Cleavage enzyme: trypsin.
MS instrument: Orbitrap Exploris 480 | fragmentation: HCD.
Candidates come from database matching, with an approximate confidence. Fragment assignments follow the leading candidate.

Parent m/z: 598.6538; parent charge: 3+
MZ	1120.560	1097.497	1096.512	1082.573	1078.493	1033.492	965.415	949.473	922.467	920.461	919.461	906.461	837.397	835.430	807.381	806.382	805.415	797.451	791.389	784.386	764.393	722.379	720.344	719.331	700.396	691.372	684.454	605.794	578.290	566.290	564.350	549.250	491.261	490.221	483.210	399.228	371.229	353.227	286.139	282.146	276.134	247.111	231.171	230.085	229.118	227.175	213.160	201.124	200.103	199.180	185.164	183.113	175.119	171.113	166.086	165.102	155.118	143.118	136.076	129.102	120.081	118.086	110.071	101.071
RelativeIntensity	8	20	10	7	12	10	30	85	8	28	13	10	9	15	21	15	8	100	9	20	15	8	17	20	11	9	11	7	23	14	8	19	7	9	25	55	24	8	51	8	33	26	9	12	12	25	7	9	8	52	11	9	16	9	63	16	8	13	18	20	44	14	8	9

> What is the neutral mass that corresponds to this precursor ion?
Mass (neutral) 1792.940 Da, computed as (m/z − 1.00728) × 3.

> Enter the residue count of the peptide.
A total of 16 residues.

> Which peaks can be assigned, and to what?
| m/z | ion |
|---|---|
| 175.119 | y1 |
| 491.261 | y4 |
| 578.290 | y5 |
| 691.372 | y6 |
| 805.415 | y7 |
| 906.461 | y8 |
| 1120.560 | y10 |
| 784.386 | y14(2+) |
| 227.175 | b2 |
| 199.180 | a2 |
| 101.071 | imm. Q |
| 120.081 | imm. F |

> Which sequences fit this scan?
ILFDGKDVTNLSTQSR
Match confidence: 99%
Apparently also in the isolation window: VM(ox)NADRFDLV [z=2] - y1 118.086, y2 231.171, b2 247.111, y6 764.393, y7 835.430, y8 949.473, b8 965.415, b9 1078.493, y9 1096.512